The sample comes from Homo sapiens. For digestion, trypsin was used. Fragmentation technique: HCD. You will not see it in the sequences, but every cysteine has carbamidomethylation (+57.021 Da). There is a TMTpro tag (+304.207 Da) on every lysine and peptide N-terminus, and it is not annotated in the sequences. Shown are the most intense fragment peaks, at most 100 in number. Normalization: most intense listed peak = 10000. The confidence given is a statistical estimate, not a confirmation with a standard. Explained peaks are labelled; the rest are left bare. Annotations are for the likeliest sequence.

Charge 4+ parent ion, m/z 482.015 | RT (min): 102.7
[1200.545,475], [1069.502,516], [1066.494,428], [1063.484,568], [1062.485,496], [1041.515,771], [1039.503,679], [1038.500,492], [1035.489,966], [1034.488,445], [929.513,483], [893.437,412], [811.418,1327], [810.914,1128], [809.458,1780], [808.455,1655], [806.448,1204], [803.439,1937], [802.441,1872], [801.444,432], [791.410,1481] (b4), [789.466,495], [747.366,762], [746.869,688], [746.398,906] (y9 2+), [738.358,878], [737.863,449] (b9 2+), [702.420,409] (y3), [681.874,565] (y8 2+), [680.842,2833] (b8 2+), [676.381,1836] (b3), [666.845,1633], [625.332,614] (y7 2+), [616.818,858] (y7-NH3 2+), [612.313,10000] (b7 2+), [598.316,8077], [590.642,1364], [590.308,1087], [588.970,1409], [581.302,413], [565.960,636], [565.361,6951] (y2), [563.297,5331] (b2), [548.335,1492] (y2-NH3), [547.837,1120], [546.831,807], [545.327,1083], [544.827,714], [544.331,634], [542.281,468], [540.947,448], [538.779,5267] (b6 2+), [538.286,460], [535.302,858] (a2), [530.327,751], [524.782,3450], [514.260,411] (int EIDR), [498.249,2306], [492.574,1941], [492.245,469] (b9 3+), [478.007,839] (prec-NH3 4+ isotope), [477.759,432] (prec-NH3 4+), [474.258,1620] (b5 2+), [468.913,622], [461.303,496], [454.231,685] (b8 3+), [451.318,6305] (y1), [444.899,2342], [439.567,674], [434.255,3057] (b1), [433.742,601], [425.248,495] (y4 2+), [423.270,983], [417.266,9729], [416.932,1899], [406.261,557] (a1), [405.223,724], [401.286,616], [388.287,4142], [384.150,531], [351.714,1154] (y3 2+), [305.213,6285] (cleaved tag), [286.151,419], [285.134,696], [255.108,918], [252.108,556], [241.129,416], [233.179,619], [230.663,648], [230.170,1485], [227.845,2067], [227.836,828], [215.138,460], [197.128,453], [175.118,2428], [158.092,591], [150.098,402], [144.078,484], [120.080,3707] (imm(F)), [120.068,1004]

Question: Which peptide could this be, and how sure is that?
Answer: EEIDREFHNK
Estimated confidence: 0.99

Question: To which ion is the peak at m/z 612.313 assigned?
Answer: m/z 612.313, ion b7 2+, the first 7 residues (EEIDREF), charge 2+.

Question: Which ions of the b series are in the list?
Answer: b1, b2, b3, b4, b5, b6, b7, b8 and b9.

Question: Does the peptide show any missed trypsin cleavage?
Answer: 1 (after R5).